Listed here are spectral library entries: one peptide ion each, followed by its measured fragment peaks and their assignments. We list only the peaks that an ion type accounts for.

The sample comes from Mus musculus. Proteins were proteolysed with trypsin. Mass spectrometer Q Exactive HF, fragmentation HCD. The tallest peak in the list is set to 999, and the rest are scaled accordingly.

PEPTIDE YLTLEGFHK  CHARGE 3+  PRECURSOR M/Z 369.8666
102.056 74 immonium E
110.072 175 immonium H
120.081 139 immonium F
129.103 93 y_1-18
130.086 64 y_1-17
136.076 999 immonium Y
147.113 97 y_1
187.144 473 internal-LT-28
197.128 43 internal-LT-18
215.139 138 internal-LT
244.635 18 y_4^2+
249.160 249 a_2
266.161 66 y_2-18
277.155 58 b_2
284.172 102 y_2
300.150 36 y_5-18^2+
342.156 48 internal-GFH
360.195 30 b_3-18
365.698 34 y_6^2+
378.203 29 b_3
407.217 16 y_7-18^2+
416.222 15 y_7^2+
431.243 30 y_3
471.199 45 internal-EGFH
488.262 150 y_4
599.294 109 y_5-18
617.305 226 y_5
712.380 15 y_6-18
730.390 138 y_6
831.437 75 y_7
Reliability: 99%

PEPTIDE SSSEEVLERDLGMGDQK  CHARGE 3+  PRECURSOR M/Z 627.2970
101.071 336 immonium Q
102.055 466 immonium E
104.053 254 immonium M
129.102 999 y_1-18
130.087 496 y_1-17
147.077 705 a_2
147.113 938 y_1
157.061 184 b_2-18
175.072 488 b_2
244.094 207 b_3-18
257.160 204 y_2-18
258.144 397 y_2-17
275.171 419 y_2
631.316 335 y_11^2+
635.279 207 y_6
680.853 423 y_12^2+
736.367 165 y_13-18^2+
745.371 580 y_13^2+
809.888 292 y_14^2+
853.409 696 y_15^2+
896.920 367 y_16^2+
Reliability: 99%